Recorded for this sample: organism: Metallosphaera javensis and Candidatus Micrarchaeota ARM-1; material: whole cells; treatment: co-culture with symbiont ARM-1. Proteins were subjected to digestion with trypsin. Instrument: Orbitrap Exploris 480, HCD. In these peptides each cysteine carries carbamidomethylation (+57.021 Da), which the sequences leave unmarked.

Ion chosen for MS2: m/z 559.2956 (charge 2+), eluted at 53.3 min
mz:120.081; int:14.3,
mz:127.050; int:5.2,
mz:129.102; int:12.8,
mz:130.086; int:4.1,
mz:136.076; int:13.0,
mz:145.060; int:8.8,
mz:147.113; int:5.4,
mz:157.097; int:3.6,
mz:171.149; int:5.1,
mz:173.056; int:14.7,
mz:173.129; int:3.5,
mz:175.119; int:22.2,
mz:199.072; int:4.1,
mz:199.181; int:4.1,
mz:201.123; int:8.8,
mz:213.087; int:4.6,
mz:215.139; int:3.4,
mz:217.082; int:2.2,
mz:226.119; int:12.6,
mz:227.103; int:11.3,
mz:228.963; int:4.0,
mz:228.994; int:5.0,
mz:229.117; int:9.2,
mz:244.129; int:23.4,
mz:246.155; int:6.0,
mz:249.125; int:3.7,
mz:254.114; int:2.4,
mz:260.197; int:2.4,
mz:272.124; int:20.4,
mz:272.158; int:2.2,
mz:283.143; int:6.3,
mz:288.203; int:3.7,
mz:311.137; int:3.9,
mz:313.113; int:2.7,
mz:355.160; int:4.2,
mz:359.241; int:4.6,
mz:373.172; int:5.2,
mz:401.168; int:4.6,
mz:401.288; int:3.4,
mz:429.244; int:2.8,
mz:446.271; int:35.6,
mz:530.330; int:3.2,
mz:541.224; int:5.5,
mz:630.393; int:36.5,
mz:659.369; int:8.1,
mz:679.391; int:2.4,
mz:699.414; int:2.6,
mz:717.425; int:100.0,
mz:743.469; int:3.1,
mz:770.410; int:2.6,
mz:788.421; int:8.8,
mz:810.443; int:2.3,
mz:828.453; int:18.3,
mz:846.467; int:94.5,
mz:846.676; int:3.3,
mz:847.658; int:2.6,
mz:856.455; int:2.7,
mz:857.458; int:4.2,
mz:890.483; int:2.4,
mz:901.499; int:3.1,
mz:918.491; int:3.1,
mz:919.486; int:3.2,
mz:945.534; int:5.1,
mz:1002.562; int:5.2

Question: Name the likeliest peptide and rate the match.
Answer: {"N(deam)GVESAISLAR": "99%"}

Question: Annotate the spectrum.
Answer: int(GV-CO) at 129.102, a2 at 145.060, int(GV) at 157.097, b2 at 173.056, int(IS-CO) at 173.129, y1 at 175.119, int(ES-H2O) at 199.072, int(IS) at 201.123, int(ES) at 217.082, int(VE) at 229.117, a3 at 244.129, y2 at 246.155, b3-H2O at 254.114, b3 at 272.124, int(SAI) at 272.158, y3 at 359.241, a4 at 373.172, b4 at 401.168, y4-NH3 at 429.244, y4 at 446.271, b6-H2O at 541.224, y6 at 630.393, y7-H2O at 699.414, y7 at 717.425, y8-H2O at 828.453, y8 at 846.467, y9 at 945.534, y10 at 1002.562

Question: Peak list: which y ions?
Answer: y1, y2, y3, y4, y6, y7, y8, y9 and y10.

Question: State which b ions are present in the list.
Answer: b2, b3 and b4.

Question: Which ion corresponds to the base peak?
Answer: The signal at m/z 717.425 is annotated y7: the last 7 residues (SAISLAR), charge 1+.